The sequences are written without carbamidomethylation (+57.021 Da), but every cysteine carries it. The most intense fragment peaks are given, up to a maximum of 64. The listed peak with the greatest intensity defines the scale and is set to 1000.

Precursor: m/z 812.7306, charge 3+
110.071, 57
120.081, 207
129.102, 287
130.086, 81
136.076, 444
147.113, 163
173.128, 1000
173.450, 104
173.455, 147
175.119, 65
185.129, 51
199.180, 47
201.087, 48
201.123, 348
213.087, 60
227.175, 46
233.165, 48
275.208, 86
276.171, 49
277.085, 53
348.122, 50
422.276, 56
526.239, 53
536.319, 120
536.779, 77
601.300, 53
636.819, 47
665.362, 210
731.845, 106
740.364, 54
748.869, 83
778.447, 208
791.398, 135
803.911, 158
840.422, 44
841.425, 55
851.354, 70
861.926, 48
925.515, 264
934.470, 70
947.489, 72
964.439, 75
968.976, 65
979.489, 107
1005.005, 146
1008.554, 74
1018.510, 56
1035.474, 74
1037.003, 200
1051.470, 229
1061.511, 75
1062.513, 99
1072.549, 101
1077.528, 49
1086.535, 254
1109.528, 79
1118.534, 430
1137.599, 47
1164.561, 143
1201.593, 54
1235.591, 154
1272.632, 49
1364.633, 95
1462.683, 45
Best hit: SLYDATRDELAEM[+15.9949]FIENFKK
ID confidence: 99%
Also possible: none close
Calculated monoisotopic mass: 2435.1679 Da
Precursor error: +0.9 ppm
Matched intensity: 78%
Backbone bonds with an ion: 14 of 19
Species: Sulfurospirillum multivorans
Precursor neutral mass: 2435.170 Da
Peak assignments: Imm-F 120.081 | y1-H2O+ 129.102 | y1-NH3+ 130.086 | Imm-Y 136.076 | y1+ 147.113 | a2+ 173.128 | internal-LA 185.129 | internal-AE 201.087 | b2+ 201.123 | y2+ 275.208 | internal-FK 276.171 | internal-EM[+15.9949] 277.085 | internal-AEM[+15.9949] 348.122 | y3+ 422.276 | b9++ 526.239 | y4+ 536.319 | y8++ 536.779 | y9++ 601.300 | y10++ 636.819 | y5+ 665.362 | y6+ 778.447 | precursor-CH4SO+++ 791.398 | y7+ 925.515 | y16-CH4SO++ 947.489 | y16++ 979.489 | y17-CH4SO++ 1005.005 | y8-CH4SO+ 1008.554 | y17++ 1037.003 | b9+ 1051.470 | y8+ 1072.549 | y18-CH4SO++ 1086.535 | y18-H2O++ 1109.528 | y18++ 1118.534 | y9-CH4SO+ 1137.599 | b10+ 1164.561 | y9+ 1201.593 | b11+ 1235.591 | y10+ 1272.632 | b12+ 1364.633

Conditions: Species listed for the study: Sulfurospirillum multivorans and Sulfurospirillum cavolei NBRC 109482. Recorded for this sample: material: cells; extract: crude extract, short SDS gel cleanup. The peptides come from proteins digested with trypsin. Data were collected with HCD fragmentation on Orbitrap Fusion.